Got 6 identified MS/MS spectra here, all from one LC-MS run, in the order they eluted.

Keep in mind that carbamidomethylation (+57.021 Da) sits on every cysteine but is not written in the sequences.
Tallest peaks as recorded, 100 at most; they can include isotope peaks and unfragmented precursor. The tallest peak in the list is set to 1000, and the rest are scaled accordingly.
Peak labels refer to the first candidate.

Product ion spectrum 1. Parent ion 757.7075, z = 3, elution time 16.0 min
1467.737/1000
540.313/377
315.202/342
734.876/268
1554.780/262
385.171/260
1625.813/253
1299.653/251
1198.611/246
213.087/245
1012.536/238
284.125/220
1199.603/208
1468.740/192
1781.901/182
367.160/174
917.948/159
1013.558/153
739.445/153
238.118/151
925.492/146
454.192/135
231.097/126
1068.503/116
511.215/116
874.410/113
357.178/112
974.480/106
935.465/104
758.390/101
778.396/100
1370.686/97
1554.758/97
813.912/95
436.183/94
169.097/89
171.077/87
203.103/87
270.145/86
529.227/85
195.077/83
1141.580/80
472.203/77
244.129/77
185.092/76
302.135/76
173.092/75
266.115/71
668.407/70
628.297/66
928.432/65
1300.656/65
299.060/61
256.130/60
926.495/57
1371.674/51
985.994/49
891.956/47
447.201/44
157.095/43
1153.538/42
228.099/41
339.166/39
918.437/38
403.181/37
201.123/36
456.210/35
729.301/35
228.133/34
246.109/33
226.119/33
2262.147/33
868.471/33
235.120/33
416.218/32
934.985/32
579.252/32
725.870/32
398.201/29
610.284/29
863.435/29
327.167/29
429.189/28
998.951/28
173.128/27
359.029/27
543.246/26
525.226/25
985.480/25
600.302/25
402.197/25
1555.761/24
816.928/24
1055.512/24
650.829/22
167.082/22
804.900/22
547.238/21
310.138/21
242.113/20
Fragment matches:
mz,ion
315.202,y3
540.313,y5
668.407,y6
739.445,y7
1012.536,y10
1141.580,y11
1198.611,y12
1299.653,y13
1370.686,y14
1467.737,y15
1554.780,y16
1625.813,y17
1781.901,y19
231.097,b2
302.135,b3
403.181,b4
547.238,b6
201.123,y2-NH3
725.870,y15-NH3^2
804.900,y17-NH3^2
213.087,b2-H2O
284.125,b3-H2O
385.171,b4-H2O
472.203,b5-H2O
529.227,b6-H2O
628.297,b7-H2O
1055.512,b12-H2O
203.103,a2
167.082,internal SP-H2O
169.097,internal PA
173.092,internal TA
185.092,internal SP
226.119,internal PQ
228.099,internal TSG-H2O
228.133,internal GVA
238.118,internal ASP-H2O
244.129,internal SGV
246.109,internal TSG
256.130,internal ASP
270.145,internal PAT
327.167,internal ASPA
357.178,internal SPAT
456.210,internal PATGE
1300.656,y13 iso1
1468.740,y15 iso1
Candidates: {"ETATSGVASPATGESGEAKPQPAK": 0.99}

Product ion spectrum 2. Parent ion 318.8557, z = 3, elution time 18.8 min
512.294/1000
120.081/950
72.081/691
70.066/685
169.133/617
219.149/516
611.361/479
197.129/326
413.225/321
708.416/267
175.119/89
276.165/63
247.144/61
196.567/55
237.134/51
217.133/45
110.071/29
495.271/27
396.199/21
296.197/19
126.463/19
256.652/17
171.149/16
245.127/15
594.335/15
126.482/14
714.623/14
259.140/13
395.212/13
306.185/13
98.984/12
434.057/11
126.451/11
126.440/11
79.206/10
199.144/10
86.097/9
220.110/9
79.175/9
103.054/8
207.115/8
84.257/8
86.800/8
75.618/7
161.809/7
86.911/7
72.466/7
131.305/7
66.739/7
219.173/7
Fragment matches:
mz,ion
175.119,y1
276.165,y2
413.225,y3
207.115,y3^2
512.294,y4
256.652,y4^2
611.361,y5
306.185,y5^2
708.416,y6
247.144,b2
259.140,y2-NH3
395.212,y3-H2O
396.199,y3-NH3
495.271,y4-NH3
594.335,y5-NH3
219.149,a2
169.133,internal PV-CO
171.149,internal VV-CO
197.129,internal PV
199.144,internal VV
217.133,internal FP-CO
237.134,internal VH
245.127,internal FP
296.197,internal PVV
70.066,P immonium
72.081,V immonium
110.071,H immonium
120.081,F immonium
Candidates: {"VFPVVHTR": 0.99}

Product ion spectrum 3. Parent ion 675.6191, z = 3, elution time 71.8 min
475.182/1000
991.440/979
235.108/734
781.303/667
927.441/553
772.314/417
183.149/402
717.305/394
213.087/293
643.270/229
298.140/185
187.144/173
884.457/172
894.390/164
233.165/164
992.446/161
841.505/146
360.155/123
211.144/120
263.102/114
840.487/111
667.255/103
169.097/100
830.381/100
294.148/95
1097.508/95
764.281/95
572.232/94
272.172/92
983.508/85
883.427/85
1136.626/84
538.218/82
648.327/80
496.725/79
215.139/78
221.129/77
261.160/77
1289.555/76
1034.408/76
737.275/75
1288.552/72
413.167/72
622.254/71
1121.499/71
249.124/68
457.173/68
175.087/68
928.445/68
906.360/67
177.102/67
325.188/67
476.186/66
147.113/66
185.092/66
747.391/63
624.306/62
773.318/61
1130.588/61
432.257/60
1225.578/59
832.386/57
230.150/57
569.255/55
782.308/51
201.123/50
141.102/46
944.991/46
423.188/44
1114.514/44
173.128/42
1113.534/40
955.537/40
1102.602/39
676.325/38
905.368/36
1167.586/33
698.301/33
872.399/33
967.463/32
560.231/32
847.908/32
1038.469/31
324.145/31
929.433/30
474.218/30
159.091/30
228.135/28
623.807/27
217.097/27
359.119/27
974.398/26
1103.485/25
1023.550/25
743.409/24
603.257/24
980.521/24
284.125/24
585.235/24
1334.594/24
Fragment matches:
mz,ion
147.113,y1
294.148,y2
423.188,y3
538.218,y4
667.255,y5
781.303,y6
894.390,y7
991.440,y8
263.102,b2
360.155,b3
475.182,b4
622.254,b5
737.275,b6
905.368,b8
1034.408,b9
230.150,y2-CH4SO
474.218,y4-CH4SO
717.305,y6-CH4SO
764.281,y6-NH3
927.441,y8-CH4SO
457.173,b4-H2O
235.108,a2
141.102,internal PA-CO
169.097,internal PA
183.149,internal PI-CO
185.092,internal PD-CO
211.144,internal PI
213.087,internal PD
228.135,internal IN
284.125,internal DPA
298.140,internal PAE
325.188,internal PIN
359.119,internal NED
413.167,internal DPAE
569.255,internal PINED
572.232,internal PDFDP
643.270,internal PDFDPA
698.301,internal PINEDE
476.186,b4 iso1
782.308,y6 iso1
928.445,y8-CH4SO iso1
992.446,y8 iso1
Candidates: {"DFPDFDPAEPINEDEM[Oxidation]K": 0.99}
Likely co-fragmented peptide: IFASFNDTFVHVTDLSGR (3+), giving b2 261.160, y4 432.257, y6 648.327, y8 884.457, y10 1130.588

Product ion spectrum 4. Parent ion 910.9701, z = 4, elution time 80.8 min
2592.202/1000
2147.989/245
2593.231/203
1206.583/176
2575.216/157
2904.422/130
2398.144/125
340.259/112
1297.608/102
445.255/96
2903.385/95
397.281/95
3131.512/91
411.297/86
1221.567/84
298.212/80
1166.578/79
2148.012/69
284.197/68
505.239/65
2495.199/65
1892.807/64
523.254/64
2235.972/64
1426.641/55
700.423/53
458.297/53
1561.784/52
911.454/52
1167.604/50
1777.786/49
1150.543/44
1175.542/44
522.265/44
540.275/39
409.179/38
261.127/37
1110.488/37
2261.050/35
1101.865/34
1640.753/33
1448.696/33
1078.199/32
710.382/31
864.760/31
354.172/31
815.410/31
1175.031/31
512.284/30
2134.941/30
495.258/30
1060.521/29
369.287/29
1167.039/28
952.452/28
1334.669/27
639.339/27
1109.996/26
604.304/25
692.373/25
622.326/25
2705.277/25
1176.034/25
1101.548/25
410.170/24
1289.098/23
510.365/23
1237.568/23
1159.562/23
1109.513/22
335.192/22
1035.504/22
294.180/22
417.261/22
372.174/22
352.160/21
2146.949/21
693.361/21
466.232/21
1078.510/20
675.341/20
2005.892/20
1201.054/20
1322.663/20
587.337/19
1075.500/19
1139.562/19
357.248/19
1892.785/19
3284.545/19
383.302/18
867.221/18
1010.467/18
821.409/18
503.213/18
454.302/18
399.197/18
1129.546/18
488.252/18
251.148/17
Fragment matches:
mz,ion
357.248,y3
458.297,y4
587.337,y5
700.423,y6
1640.753,y15
2147.989,y20
2261.050,y21
2398.144,y22
2495.199,y23
2592.202,y24
864.760,y24^3
2705.277,y25
2903.385,y27
3131.512,y30
340.259,b3
411.297,b4
510.365,b5
2575.216,y24-NH3
3284.545,y32-NH3
383.302,a4
251.148,internal HI
284.197,internal IAV
298.212,internal LIA
397.281,internal LIAV
410.170,internal FFD
445.255,internal IPPH
523.254,internal FFDI
Candidates: {"ILIAVGGNPTIPPHIPGSEHGTNSDGFFDIETLPK": 0.90}

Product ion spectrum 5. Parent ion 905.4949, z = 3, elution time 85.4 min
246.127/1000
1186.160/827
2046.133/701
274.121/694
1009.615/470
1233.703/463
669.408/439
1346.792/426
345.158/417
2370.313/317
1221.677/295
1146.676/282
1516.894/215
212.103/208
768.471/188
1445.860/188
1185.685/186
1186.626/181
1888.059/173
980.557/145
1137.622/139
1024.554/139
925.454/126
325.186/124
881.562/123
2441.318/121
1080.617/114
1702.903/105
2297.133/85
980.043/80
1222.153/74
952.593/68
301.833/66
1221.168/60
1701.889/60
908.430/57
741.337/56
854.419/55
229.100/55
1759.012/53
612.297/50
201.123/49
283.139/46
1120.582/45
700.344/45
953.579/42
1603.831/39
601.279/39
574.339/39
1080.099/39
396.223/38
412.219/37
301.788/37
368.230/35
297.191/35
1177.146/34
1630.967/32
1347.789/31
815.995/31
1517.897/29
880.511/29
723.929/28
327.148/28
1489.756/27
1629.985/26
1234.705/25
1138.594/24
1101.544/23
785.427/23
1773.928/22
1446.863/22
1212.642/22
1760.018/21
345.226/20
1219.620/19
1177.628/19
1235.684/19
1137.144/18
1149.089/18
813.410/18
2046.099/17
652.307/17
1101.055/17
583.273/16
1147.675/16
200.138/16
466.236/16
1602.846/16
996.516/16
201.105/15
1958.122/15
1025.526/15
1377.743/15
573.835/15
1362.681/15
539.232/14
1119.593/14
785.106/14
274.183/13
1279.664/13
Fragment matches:
mz,ion
274.183,y2
345.226,y3
669.408,y6
768.471,y7
881.562,y8
952.593,y9
1009.615,y10
1146.676,y11
573.835,y11^2
1233.703,y12
1346.792,y13
1445.860,y14
1516.894,y15
1629.985,y16
1759.012,y17
1888.059,y18
980.043,y19^2
2046.133,y20
1080.099,y21^2
1137.144,y22^2
2370.313,y23
274.121,b2
345.158,b3
2046.099,b20
2441.318,b24
1221.168,b24^2
1177.146,y23-NH3^2
327.148,b3-H2O
539.232,b5-NH3
652.307,b6-NH3
1212.642,b24-NH3^2
246.127,a2
201.123,internal IS
212.103,internal PN
283.139,internal APN
325.186,internal PNI
396.223,internal IAPN
412.219,internal PNIS
612.297,internal PNISAE
1147.675,y11 iso1
1234.705,y12 iso1
1347.789,y13 iso1
1446.863,y14 iso1
1517.897,y15 iso1
1760.018,y17 iso1
Candidates: {"CIAPNISAEEIAVLSHGAIVPQVAVR": 0.99}

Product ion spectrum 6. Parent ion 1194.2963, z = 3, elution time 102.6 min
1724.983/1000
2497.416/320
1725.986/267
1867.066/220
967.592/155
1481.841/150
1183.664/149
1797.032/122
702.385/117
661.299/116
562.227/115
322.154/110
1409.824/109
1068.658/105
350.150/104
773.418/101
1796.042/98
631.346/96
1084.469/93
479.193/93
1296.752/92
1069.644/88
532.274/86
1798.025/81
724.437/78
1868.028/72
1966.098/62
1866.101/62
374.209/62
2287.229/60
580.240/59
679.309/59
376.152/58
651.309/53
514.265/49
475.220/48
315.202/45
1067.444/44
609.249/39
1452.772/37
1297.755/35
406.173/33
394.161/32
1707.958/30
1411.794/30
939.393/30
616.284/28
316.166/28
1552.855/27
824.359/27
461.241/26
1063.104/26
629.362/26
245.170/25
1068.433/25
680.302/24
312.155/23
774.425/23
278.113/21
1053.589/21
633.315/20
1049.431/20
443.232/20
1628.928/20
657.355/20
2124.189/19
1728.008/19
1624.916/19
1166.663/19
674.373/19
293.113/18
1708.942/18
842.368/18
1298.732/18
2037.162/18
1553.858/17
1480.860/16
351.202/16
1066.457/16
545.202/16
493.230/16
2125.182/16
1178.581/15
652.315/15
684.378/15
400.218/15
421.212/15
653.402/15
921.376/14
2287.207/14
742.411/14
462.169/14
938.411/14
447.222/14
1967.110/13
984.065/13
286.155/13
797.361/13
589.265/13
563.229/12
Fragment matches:
mz,ion
315.202,y3
629.362,y6
967.592,y9
1068.658,y10
1183.664,y11
1296.752,y12
1409.824,y13
1480.860,y14
1724.983,y16
1796.042,y17
1867.066,y18
1966.098,y19
2037.162,y20
2124.189,y21
2287.229,y22
2497.416,y24
350.150,b2
479.193,b3
580.240,b4
679.309,b5
842.368,b6
1084.469,b8
724.437,y7-H2O
1707.958,y16-NH3
1053.589,y21-H2O^2
562.227,b4-H2O
661.299,b5-H2O
824.359,b6-H2O
938.411,b7-H2O
939.393,b7-NH3
1066.457,b8-H2O
1067.444,b8-NH3
322.154,a2
651.309,a5
278.113,internal YN
293.113,internal YE
316.166,internal APF
374.209,internal PIY
376.152,internal YET-H2O
394.161,internal YET
406.173,internal YNQ
461.241,internal PIYS
493.230,internal YETV
532.274,internal PIYSA
631.346,internal PIYSAV
657.355,internal PFALLD
563.229,b4-H2O iso1
652.315,a5 iso1
1297.755,y12 iso1
1725.986,y16 iso1
1797.032,y17 iso1
1798.025,y17 iso2
1967.110,y19 iso1
2125.182,y21 iso1
Candidates: {"WYETVYNQPIYSAVAAPFALLDTPKLTNVAPK": 0.99}

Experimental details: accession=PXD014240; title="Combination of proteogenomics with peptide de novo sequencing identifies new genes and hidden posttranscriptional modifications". Sample organism: Sordaria macrospora. The digesting enzyme was trypsin.